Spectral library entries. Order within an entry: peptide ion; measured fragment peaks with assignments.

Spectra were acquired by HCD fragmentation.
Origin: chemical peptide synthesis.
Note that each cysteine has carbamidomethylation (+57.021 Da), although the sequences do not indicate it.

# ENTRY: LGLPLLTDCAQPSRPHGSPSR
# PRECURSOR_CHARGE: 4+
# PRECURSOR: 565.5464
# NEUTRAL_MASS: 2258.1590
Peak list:
[110.0713, 101] <imm. H>
[120.0809, 254]
[129.1024, 254]
[130.0852, 62]
[133.0421, 62] <imm. C(cam)>
[136.0757, 130]
[143.1173, 90] <a(2)>
[147.1129, 149]
[155.0805, 73]
[157.1326, 73]
[169.1325, 80]
[171.1130, 113] <b(2)>
[173.1287, 106]
[175.1185, 118] <y(1)>
[183.1493, 411] <internal-LP-CO>
[185.0912, 64] <internal-PS>
[199.1795, 87]
[201.1225, 119]
[211.1438, 353] <internal-LP>
[215.1385, 119] <internal-LT>
[243.1342, 115]
[268.1643, 76] <internal-GLP>
[324.2273, 98] <internal-LPL>
[490.7516, 66] <y(9)^2>
[530.7703, 66] <y(10)-NH3^2>
[537.2668, 64]
[537.7690, 112]
[539.2805, 999] <y(10)^2>
[594.7938, 98] <y(11)-NH3^2>
[595.3032, 114]
[603.3111, 125] <y(11)^2>
[638.8297, 156] <y(12)^2>
[718.8427, 271] <y(13)^2>
[737.3702, 88] <y(7)>
[776.3566, 204] <y(14)^2>
[826.8807, 401] <y(15)^2>
[874.9131, 74] <y(16)-NH3^2>
[883.4234, 393] <y(16)^2>
[889.4800, 75]
[939.9732, 139] <y(17)^2>
Certainty: very strong, 99%

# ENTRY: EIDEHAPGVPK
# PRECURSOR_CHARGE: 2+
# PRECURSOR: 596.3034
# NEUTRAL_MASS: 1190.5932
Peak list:
[129.1023, 41] <y(1)-H2O>
[147.1127, 32] <y(1)>
[197.1283, 15] <internal-VP>
[215.1387, 104] <a(2)>
[225.1227, 21] <b(2)-H2O>
[226.1548, 87] <y(2)-H2O>
[243.1338, 32] <b(2)>
[244.1653, 660] <y(2)>
[245.0763, 19] <internal-DE>
[340.1503, 31] <b(3)-H2O>
[353.2051, 32] <y(7)^2>
[358.1600, 13] <b(3)>
[408.7214, 23] <y(8)-H2O^2>
[417.7272, 55] <y(8)^2>
[453.1773, 12]
[460.7285, 12]
[475.2396, 170] <y(9)^2>
[487.2054, 16] <b(4)>
[497.3076, 174] <y(5)>
[531.7831, 57] <y(10)^2>
[568.3452, 103] <y(6)>
[578.2783, 29]
[578.7950, 12]
[587.2982, 999] <p-H2O^2>
[606.2552, 36] <b(5)-H2O>
[624.2594, 70] <b(5)>
[667.2999, 23] <a(6)>
[677.2873, 86] <b(6)-H2O>
[678.3005, 13]
[695.2994, 202] <b(6)>
[705.4022, 99] <y(7)>
[706.3123, 20]
[831.3674, 19] <b(8)-H2O>
[834.4376, 35]
[849.3829, 27]
[902.4353, 21]
[920.4503, 38] <a(9)>
[930.4304, 127] <b(9)-H2O>
[948.4412, 397] <b(9)>
[949.4609, 215]
Certainty: very strong, 99%

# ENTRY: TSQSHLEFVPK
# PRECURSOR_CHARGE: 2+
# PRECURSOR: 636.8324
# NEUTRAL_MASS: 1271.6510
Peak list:
[101.0710, 43] <imm. Q>
[129.1023, 98] <y(1)-H2O>
[147.1127, 94] <y(1)>
[161.0918, 41] <a(2)>
[189.0873, 37] <b(2)>
[216.0972, 21] <internal-SQ>
[226.1549, 156] <y(2)-H2O>
[244.1653, 999] <y(2)>
[343.2339, 42] <y(3)>
[435.2480, 35] <y(7)^2>
[478.7611, 34] <y(8)^2>
[490.3018, 33] <y(4)>
[513.2408, 44] <a(5)>
[523.2264, 36] <b(5)-H2O>
[533.7877, 43] <y(9)-H2O^2>
[534.2809, 71] <y(9)-NH3^2>
[541.2364, 66] <b(5)>
[542.7933, 44] <y(9)^2>
[586.3076, 76] <y(10)^2>
[614.2943, 33]
[619.3444, 53] <y(5)>
[626.3278, 77] <a(6)>
[627.8262, 56] <p-H2O^2>
[654.3201, 94] <b(6)>
[713.3615, 73]
[732.4272, 59] <y(6)>
[765.3552, 26] <b(7)-H2O>
[783.3627, 156] <b(7)>
[841.4161, 28]
[869.4871, 67] <y(7)>
[902.4391, 48] <a(8)>
[912.4180, 52] <b(8)-H2O>
[928.4585, 32]
[930.4316, 287] <b(8)>
[956.5194, 96] <y(8)>
[1001.5048, 64] <a(9)>
[1011.4882, 58] <b(9)-H2O>
[1012.4753, 24] <b(9)-NH3>
[1029.4998, 307] <b(9)>
[1084.5739, 25] <y(9)>
Certainty: very strong, 99%

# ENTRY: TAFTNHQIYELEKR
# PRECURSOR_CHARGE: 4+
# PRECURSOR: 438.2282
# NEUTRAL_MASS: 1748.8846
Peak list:
[110.0715, 221] <imm. H>
[120.0809, 999] <imm. F>
[127.0868, 63]
[129.1024, 236]
[136.0759, 453] <imm. Y>
[145.0973, 684] <a(2)>
[147.1131, 54]
[173.0921, 173] <b(2)>
[175.1191, 333] <y(1)>
[176.1068, 88]
[191.1180, 172]
[221.1277, 61]
[240.1347, 62]
[252.1091, 96] <internal-NH>
[266.1246, 98] <internal-HQ>
[286.1872, 56] <y(2)-NH3>
[293.1138, 63] <internal-YE>
[303.2138, 387] <y(2)>
[336.6822, 65]
[353.1567, 98] <internal-TNH>
[357.1891, 85]
[380.1671, 61] <internal-NHQ>
[432.2575, 206] <y(3)>
[464.1874, 65]
[472.2303, 65]
[481.2155, 117] <internal-TNHQ>
[500.2216, 56] <internal-FTNH>
[517.2513, 69]
[545.3411, 303] <y(4)>
[590.8086, 63]
[608.3286, 65] <y(9)^2>
[628.2836, 125]
[656.3758, 84] <y(5)-H2O>
[666.3199, 54]
[674.3831, 303] <y(5)>
[729.3777, 56]
[741.3680, 69]
[837.4468, 297] <y(6)>
[950.5309, 168] <y(7)>
[1078.5873, 108] <y(8)>
Certainty: very strong, 99%